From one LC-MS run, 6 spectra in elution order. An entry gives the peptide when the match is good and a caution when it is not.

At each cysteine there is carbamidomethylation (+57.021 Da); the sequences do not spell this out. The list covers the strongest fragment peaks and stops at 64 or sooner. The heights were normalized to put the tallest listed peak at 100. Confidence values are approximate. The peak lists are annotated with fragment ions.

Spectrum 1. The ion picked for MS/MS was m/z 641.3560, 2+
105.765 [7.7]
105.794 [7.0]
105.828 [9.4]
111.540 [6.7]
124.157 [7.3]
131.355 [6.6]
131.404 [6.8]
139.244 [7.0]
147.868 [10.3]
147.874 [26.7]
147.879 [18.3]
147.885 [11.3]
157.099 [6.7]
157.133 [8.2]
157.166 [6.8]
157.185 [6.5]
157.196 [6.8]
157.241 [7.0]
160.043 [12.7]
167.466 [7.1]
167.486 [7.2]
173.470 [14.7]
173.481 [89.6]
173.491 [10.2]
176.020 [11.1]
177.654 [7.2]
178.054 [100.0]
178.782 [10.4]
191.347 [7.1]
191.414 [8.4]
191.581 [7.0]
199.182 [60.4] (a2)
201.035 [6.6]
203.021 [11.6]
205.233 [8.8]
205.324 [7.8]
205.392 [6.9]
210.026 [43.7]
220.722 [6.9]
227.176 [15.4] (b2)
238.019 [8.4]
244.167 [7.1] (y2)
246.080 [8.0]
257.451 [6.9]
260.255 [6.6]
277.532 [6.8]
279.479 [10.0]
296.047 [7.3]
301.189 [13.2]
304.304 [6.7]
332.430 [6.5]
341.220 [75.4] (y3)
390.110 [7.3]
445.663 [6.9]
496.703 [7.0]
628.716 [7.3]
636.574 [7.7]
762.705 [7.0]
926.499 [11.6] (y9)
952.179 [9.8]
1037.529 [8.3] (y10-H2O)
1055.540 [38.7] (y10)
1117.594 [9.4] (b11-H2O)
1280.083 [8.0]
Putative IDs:
1) IIEGTEANIPPK (90%)

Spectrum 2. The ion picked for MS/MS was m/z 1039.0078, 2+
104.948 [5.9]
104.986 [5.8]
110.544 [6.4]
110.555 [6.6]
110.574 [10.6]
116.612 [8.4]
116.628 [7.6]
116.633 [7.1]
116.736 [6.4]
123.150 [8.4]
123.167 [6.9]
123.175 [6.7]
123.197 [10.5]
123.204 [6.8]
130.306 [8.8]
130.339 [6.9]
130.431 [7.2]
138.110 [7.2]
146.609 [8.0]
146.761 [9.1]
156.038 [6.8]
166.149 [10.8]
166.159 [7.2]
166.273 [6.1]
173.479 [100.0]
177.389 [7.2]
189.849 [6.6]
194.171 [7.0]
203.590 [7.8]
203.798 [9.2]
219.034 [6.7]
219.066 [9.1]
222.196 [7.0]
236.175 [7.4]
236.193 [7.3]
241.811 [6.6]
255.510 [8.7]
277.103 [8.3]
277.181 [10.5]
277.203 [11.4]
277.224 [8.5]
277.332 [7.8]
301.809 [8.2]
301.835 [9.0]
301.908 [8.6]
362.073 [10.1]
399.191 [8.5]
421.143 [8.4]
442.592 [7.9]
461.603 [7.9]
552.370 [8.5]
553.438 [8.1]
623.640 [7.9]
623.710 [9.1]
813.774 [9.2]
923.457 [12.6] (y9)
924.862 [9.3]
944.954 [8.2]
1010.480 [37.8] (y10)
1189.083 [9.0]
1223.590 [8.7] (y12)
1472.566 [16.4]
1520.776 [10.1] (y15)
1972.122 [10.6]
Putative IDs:
1) ELEANPSINVSPSFDATGTK (60%)
2) something else (40%)

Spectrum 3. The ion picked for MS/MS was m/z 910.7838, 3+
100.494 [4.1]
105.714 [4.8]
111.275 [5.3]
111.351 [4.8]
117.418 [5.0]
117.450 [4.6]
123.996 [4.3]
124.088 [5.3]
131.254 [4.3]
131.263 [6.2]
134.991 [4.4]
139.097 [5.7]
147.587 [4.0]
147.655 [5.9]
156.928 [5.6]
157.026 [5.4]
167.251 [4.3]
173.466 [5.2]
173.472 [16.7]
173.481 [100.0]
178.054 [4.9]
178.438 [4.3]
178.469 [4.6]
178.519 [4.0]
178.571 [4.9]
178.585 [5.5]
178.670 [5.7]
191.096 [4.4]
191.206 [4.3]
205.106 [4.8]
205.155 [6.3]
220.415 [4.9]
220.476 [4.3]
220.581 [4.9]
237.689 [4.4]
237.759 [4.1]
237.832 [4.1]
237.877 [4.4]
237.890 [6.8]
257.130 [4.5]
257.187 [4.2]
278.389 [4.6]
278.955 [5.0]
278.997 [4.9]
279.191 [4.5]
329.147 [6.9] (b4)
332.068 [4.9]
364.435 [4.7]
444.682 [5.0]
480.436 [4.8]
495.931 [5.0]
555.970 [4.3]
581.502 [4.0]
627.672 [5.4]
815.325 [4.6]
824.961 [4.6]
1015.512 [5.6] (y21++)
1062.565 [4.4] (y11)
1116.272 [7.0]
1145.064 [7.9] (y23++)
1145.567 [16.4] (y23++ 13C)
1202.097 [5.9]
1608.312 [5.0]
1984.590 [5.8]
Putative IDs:
1) EGAALCVGEARPVGDDAGLGTTVSATQK (60%)
2) something else (40%)

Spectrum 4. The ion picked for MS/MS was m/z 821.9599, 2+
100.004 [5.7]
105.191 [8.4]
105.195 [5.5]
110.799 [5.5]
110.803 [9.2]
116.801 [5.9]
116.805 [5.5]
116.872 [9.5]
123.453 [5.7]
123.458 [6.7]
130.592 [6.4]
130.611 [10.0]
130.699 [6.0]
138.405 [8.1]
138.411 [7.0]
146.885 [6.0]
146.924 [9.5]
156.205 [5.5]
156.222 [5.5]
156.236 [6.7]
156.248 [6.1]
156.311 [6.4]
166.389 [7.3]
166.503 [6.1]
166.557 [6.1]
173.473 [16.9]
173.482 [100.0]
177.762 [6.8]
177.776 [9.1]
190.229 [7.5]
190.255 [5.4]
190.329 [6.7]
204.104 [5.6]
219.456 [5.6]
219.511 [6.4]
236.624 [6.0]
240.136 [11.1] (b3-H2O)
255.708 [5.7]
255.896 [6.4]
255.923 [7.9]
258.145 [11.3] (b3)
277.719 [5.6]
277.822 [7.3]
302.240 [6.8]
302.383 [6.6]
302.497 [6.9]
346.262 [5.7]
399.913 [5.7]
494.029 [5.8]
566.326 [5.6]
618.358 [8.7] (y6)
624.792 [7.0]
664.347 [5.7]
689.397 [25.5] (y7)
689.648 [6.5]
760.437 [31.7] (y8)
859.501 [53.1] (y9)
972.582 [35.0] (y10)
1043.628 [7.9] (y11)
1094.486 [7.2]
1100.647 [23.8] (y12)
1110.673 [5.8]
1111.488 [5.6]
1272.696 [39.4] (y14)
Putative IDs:
1) GVTIGDGAIVAAGSVVTR (99%)

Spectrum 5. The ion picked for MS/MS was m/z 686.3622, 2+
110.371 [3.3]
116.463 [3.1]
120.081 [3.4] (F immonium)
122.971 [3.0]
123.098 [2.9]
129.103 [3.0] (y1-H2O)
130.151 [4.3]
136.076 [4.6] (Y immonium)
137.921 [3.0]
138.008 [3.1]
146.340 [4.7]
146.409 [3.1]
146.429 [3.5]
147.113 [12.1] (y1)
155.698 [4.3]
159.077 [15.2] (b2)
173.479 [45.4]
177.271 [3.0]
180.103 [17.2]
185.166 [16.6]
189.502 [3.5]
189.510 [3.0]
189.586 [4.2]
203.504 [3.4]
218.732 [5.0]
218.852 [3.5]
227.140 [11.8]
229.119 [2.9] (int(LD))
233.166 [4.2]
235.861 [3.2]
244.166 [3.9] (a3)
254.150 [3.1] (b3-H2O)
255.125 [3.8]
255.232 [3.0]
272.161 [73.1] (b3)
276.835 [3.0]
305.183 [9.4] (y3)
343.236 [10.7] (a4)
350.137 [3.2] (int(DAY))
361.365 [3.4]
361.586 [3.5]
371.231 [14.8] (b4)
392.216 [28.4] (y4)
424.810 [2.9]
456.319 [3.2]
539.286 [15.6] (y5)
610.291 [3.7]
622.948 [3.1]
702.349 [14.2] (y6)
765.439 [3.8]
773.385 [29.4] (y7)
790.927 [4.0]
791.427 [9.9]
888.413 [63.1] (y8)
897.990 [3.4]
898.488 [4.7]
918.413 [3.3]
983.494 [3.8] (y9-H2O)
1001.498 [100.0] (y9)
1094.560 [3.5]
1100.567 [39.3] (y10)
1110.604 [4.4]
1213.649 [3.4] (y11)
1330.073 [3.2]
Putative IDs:
1) TGLVLDAYFSGTK (99%)

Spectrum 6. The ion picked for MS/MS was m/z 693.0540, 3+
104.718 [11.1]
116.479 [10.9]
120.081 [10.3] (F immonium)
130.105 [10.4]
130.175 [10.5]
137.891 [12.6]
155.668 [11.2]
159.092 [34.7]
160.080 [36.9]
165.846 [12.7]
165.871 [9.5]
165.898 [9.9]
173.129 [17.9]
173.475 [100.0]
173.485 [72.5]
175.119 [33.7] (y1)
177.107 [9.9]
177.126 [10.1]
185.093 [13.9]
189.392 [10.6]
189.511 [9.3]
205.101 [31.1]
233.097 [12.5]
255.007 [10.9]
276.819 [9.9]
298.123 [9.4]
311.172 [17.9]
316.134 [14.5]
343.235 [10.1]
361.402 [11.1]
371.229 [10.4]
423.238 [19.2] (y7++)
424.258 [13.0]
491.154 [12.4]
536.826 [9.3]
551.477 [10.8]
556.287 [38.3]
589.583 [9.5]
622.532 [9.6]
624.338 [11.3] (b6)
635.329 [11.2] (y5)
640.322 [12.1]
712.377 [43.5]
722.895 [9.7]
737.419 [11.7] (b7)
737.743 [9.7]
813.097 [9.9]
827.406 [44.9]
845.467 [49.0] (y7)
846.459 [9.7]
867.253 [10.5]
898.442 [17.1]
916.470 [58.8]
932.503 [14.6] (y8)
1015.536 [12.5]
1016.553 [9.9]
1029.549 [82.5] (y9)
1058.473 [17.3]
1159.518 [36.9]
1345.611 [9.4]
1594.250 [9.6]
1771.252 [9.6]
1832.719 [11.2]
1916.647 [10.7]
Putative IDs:
1) IEAPNVLPTLPSPLQQGFR (90%)
Probable co-eluting peptide: MTTVEGLWTCADGVGASGHK (3+, m/z 692.99): b2 233.097, y6 556.287, y8 712.377, y9 827.406, y10 898.442, y11 1058.473, y12 1159.518

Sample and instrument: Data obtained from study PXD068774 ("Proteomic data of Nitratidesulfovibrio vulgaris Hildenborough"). The biological source of the sample is Nitratidesulfovibrio vulgaris str. Hildenborough. Experimental condition: strain: Hildenborough DSM 644; material: whole cell pellet; treatment: no sulfamethoxazole; dose: 0 µM; medium: hydrogen, acetate, sulfate; time: day 31, late stationary phase; extract: tryptic digest of crude extract. The protease used was trypsin. Tandem mass spectra were obtained on Orbitrap Fusion by means of HCD fragmentation.